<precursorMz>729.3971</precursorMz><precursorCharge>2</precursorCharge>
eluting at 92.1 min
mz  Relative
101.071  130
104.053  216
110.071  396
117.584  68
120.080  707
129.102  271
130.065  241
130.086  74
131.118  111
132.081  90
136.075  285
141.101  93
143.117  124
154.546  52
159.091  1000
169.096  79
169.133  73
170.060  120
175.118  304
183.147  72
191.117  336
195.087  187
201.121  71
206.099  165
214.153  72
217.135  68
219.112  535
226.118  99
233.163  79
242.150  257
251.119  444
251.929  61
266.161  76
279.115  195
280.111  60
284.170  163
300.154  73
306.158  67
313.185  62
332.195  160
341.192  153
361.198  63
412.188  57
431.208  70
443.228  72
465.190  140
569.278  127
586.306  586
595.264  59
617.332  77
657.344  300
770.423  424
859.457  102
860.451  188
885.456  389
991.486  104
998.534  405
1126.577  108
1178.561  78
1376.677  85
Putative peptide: AFLQLDLAPGAWR
Est. probability: 0.99
Not ruled out: none close
Error: -2.1 ppm
Share of listed intensity explained: 55%
Bonds covered: 9 of 12
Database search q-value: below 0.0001
From protein: Photosynthesis system II assembly factor Ycf48/Hcf136-like domain-containing protein (NITMOv2_1373, A0A0K2GA26)
Protein positions: 640-652
Species: Nitrospira moscoviensis
Precursor neutral mass: 1456.780 Da
Order not shown by the fragments: A1-F2, P9-A11
Fragment matches: 175.12 is y(1), 361.20 is y(2), 586.31 is y(5), 657.34 is y(6), 770.42 is y(7), 885.46 is y(8), 443.23 is y(8)^2, 998.53 is y(9), 219.11 is b(2), 332.20 is b(3), 569.28 is y(5)-17, 191.12 is a(2), 141.10 is int. AP-28, 169.10 is int. AP, 214.15 is int. LQ-28, 226.12 is int. APG, 242.15 is int. LQ, 300.15 is int. DLA, 101.07 is Q immonium, 120.08 is F immonium, 159.09 is W immonium

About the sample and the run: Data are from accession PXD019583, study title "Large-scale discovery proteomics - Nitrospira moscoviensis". The sample was sourced from Nitrospira moscoviensis. The sample: run type: fraction series; strain: M-1; genome: NZ_CP011801.1; material: cells; medium: NOB mineral salts medium with nitrite; setting: membrane bioreactor, steady state; extract: soluble protein fraction, high pH reversed-phase fractionated; fraction: high pH fraction 8. Digested with trypsin. Mass spectrometer used: Q Exactive.